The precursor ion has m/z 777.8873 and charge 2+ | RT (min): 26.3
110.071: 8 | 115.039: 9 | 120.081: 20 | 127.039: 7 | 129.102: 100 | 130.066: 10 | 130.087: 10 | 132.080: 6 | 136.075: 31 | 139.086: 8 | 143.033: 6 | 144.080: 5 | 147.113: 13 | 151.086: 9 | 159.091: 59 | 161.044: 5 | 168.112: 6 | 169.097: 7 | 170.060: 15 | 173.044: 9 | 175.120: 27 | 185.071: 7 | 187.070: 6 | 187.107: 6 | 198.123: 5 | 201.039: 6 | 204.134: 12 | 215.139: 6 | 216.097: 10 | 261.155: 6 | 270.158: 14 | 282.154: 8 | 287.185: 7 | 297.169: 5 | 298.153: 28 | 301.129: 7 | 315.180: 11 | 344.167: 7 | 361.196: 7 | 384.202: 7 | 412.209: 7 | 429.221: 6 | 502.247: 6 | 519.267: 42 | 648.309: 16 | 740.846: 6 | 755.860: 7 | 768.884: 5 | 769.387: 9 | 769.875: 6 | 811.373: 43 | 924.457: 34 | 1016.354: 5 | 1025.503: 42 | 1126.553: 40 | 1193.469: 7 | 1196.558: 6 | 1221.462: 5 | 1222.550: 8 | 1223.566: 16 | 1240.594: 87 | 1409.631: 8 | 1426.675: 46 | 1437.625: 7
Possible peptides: {"KWNTTLYEGTWR": "almost certain"}
Calculated mass: 1553.7627 Da
Bonds covered: 10 of 11
Residues whose order the peaks leave open: G9-T10
Matched peaks:
imm(Y): 136.08
imm(W): 159.09
y1: 175.12
internal EG: 187.07
internal TL: 215.14
internal NT: 216.10
a2: 287.19
b2-H2O: 297.17
b2-NH3: 298.15
internal WN: 301.13
b2: 315.18
y2: 361.20
b3: 429.22
y4: 519.27
y5: 648.31
precursor-H2O++: 768.88
precursor-H2O++ isotope: 769.39
y6: 811.37
y7: 924.46
y8: 1025.50
y9: 1126.55
y10-NH3: 1223.57
y10: 1240.59
y11: 1426.68

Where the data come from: Protein digestion was performed with trypsin. Spectra from Q Exactive HF, fragmentation method HCD.